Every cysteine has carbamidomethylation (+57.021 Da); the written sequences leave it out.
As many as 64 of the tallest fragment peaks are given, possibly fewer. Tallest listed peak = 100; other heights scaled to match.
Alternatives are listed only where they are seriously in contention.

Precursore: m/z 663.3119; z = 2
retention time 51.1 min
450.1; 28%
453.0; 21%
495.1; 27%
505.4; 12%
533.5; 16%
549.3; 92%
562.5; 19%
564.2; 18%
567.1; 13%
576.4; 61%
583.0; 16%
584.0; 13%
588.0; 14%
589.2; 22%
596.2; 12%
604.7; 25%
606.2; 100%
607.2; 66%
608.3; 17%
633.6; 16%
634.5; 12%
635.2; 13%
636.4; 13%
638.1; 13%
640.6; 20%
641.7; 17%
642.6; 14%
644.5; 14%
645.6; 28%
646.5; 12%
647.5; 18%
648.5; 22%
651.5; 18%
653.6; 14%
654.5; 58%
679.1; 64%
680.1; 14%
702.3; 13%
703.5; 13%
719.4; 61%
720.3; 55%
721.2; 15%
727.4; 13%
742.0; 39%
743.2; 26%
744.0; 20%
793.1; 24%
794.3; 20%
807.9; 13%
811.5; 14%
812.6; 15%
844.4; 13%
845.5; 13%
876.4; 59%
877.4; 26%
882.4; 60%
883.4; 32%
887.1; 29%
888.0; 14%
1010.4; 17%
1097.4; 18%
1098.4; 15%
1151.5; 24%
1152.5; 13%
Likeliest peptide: DLSQYIRN(deam)CGV
Probability: 99%
Alternatives: none
Modified residues: deamidation on N8
Molecular formula: C55H88N16O20S
Calculated monoisotopic mass: 1324.6082 Da
Precursor mass error: +0.8 ppm
Share of listed intensity explained: 43%
Precursor neutral mass: 1324.609 Da
Order not shown by the fragments: D1-L2, N8-C9, G10-V11
Explained peaks:
450.1; 28% <y4>
453.0; 21% <?>
495.1; 27% <?>
505.4; 12% <?>
533.5; 16% <?>
549.3; 92% <y9++>
562.5; 19% <?>
564.2; 18% <?>
567.1; 13% <?>
576.4; 61% <b9++>
583.0; 16% <?>
584.0; 13% <?>
588.0; 14% <?>
589.2; 22% <b5-H2O or y5-NH3>
596.2; 12% <?>
604.7; 25% <?>
606.2; 100% <y5>
607.2; 66% <?>
608.3; 17% <?>
633.6; 16% <?>
634.5; 12% <?>
635.2; 13% <?>
636.4; 13% <?>
638.1; 13% <?>
640.6; 20% <?>
641.7; 17% <?>
642.6; 14% <?>
644.5; 14% <?>
645.6; 28% <?>
646.5; 12% <?>
647.5; 18% <?>
648.5; 22% <?>
651.5; 18% <?>
653.6; 14% <?>
654.5; 58% <p-H2O++>
679.1; 64% <?>
680.1; 14% <?>
702.3; 13% <b6-H2O or y6-NH3>
703.5; 13% <?>
719.4; 61% <y6>
720.3; 55% <?>
721.2; 15% <?>
727.4; 13% <?>
742.0; 39% <?>
743.2; 26% <?>
744.0; 20% <?>
793.1; 24% <?>
794.3; 20% <?>
807.9; 13% <?>
811.5; 14% <?>
812.6; 15% <?>
844.4; 13% <?>
845.5; 13% <?>
876.4; 59% <b7>
877.4; 26% <b7 M+1>
882.4; 60% <y7>
883.4; 32% <y7 M+1>
887.1; 29% <?>
888.0; 14% <?>
1010.4; 17% <y8>
1097.4; 18% <y9>
1098.4; 15% <y9 M+1>
1151.5; 24% <b9>
1152.5; 13% <b9 M+1>

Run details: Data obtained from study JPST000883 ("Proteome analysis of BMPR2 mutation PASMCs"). Material from Mus musculus was analysed. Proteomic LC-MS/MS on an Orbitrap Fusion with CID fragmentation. Conditions of this sample: material: pulmonary artery smooth muscle cells; genotype: BMPR2 mutant, PERK conditional knockout; treatment: hypoxia. The enzyme used for digestion was trypsin. These spectra were measured on Orbitrap Fusion ETD. Fragment tolerance: 0.5 m/z.